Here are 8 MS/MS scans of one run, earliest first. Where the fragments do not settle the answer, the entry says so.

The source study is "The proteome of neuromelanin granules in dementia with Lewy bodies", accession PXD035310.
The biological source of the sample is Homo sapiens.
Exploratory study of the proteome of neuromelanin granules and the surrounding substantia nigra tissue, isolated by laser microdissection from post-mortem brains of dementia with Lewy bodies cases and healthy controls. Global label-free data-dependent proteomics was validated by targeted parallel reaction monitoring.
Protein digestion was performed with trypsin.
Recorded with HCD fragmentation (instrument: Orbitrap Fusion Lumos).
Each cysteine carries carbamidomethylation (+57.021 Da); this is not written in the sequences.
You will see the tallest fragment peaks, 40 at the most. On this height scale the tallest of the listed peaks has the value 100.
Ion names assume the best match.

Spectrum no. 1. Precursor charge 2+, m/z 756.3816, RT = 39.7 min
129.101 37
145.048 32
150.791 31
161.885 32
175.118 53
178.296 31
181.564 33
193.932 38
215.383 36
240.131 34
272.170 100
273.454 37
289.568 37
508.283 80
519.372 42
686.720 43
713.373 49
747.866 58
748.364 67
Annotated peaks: nothing assigned
Hits: none found
Observed mass: 1510.749 Da

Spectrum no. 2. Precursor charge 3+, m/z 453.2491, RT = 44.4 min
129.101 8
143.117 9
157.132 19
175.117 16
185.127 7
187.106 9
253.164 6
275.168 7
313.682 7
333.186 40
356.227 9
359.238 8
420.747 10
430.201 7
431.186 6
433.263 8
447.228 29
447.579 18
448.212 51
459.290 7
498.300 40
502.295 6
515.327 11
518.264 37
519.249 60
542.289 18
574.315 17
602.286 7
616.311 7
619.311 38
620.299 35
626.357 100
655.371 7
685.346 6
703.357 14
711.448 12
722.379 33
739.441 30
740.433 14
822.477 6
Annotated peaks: 542.289 (b_5); 574.315 (y_5); 703.357 (y_6); 356.227 (b_3); 129.101 (y_1-H2O); 275.168 (y_2); 459.290 (y_4); 655.371 (b_6); 685.346 (y_6-H2O)
Hits:
1) NKLEGLEDALQK (90%)
Molecular formula: C58H100N16O21
Error: +0.4 ppm
Observed mass: 1356.725 Da
Probable second peptide in the scan: LRLDQLTANSAR (3+), giving 175.117 (y_1); 333.186 (y_3); 447.228 (y_4); 498.300 (b_4); 518.264 (y_5); 619.311 (y_6); 626.357 (b_5); 739.441 (b_6)

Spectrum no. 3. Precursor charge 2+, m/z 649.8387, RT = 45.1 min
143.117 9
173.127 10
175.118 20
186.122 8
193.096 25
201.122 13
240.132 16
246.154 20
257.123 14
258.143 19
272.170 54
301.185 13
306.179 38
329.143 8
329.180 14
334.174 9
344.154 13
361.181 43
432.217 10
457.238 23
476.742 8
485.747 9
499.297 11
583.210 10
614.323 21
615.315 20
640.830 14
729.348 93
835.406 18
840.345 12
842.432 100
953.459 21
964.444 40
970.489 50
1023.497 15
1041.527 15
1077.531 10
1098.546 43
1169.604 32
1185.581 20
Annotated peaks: nothing assigned
Hits: not identified
Observed mass: 1297.663 Da

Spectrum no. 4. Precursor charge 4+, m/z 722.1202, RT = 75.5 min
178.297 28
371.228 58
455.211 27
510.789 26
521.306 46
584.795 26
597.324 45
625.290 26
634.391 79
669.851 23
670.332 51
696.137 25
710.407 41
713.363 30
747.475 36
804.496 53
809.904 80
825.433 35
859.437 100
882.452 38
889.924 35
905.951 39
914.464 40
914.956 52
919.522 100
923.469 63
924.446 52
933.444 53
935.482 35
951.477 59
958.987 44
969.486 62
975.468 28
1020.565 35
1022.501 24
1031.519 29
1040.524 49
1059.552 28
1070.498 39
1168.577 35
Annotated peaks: nothing assigned
Hits: unassigned
Observed mass: 2884.452 Da

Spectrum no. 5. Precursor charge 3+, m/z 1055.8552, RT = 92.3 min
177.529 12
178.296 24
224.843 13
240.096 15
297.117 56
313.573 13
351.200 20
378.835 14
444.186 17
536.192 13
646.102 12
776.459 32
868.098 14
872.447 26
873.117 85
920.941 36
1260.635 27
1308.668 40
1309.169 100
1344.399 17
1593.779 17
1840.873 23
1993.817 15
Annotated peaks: nothing assigned
Hits: no reliable match
Observed mass: 3164.544 Da

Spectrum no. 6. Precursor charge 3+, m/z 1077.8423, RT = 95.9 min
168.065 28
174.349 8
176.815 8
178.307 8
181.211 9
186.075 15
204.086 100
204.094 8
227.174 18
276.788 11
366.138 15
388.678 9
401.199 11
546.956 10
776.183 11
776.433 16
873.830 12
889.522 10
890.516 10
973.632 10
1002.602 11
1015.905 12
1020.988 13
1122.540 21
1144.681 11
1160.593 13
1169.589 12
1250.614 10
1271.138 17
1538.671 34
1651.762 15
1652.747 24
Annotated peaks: nothing assigned
Hits: no reliable match
Observed mass: 3230.505 Da

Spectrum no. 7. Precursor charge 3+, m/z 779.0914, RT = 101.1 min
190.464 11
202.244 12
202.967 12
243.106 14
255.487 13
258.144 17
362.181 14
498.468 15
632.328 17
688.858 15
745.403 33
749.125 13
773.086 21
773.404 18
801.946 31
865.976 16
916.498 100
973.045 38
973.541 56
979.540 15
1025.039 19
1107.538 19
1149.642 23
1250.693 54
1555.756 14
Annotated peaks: nothing assigned
Hits: unknown
Observed mass: 2334.252 Da

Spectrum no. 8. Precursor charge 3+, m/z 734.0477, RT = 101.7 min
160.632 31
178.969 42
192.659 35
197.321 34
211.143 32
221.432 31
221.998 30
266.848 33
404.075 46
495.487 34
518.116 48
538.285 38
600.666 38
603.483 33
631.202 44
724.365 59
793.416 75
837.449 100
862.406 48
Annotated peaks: nothing assigned
Hits: no confident match
Observed mass: 2199.121 Da